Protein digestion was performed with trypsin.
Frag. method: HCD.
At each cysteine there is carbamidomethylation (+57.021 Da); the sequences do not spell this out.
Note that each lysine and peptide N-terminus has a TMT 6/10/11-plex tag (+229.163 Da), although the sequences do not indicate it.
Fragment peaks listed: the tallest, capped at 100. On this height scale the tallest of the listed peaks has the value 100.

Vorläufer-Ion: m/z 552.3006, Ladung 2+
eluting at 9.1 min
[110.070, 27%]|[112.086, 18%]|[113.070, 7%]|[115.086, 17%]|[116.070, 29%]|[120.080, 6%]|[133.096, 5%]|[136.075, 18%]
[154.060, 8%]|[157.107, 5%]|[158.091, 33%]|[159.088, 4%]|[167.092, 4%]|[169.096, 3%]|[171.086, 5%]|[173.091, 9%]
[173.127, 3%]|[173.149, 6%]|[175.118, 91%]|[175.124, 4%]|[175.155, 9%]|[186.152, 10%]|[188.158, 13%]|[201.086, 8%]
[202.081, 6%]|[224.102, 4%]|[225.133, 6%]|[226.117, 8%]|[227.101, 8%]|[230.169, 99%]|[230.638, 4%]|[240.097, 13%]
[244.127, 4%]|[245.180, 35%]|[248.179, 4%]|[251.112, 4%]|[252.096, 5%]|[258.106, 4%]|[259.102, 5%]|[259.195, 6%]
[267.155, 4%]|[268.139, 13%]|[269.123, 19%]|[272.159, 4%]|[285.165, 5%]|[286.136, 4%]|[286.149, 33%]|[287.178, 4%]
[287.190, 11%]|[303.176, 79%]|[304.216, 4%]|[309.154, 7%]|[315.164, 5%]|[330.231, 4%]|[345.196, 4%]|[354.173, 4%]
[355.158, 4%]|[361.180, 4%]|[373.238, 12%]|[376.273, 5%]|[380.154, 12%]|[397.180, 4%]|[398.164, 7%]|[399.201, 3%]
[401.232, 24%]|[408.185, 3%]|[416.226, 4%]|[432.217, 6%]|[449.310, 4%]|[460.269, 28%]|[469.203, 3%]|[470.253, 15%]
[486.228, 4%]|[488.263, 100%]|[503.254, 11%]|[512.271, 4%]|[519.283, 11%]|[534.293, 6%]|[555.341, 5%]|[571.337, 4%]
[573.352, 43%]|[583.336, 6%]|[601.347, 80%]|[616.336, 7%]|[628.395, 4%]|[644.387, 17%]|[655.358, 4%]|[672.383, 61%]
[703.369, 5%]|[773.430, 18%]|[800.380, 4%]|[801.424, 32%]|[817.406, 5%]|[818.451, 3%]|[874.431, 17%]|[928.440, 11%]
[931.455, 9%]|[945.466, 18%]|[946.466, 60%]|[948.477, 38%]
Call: GNSLAEQR, 99%
Modified residues: only the fixed ones; Elemental formula: C42[13C]4H79N14[15N]O16; Theoretical neutral mass: 1102.5934 Da; Mass error: -6.1 ppm; Explained intensity: 61%; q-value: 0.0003; Precursor neutral mass: 1102.587 Da; Order taken from the database: none
Ions assigned: y1 +R 175.118 | y2 +Q 303.176 | y3 +E 432.217 | y4 +A 503.254 | y5 +L 616.336 | y6 +S 703.369 | y7 +N 817.406 | b1 +G 287.190 | b2 +N 401.232 | b3 +S 488.263 | b4 +L 601.347 | b5 +A 672.383 | b6 +E 801.424 | y1-H2O 157.107 | y1-NH3 158.091 | y2-H2O 285.165 | y2-NH3 286.149 | y4-NH3 486.228 | y7-NH3 800.380 | b3-H2O 470.253 | b4-H2O 583.336 | b5-NH3 655.358 | a1 259.195 | a2 373.238 | a3 460.269 | a4 573.352 | a5 644.387 | a6 773.430 | internal AE-CO 173.091 | internal AE 201.086 | internal NS 202.081 | internal EQ-H2O 240.097 | internal EQ 258.106 | internal SLA 272.159 | internal NSL 315.164 | Imm-R-NH3 112.086 | whole tag 230.169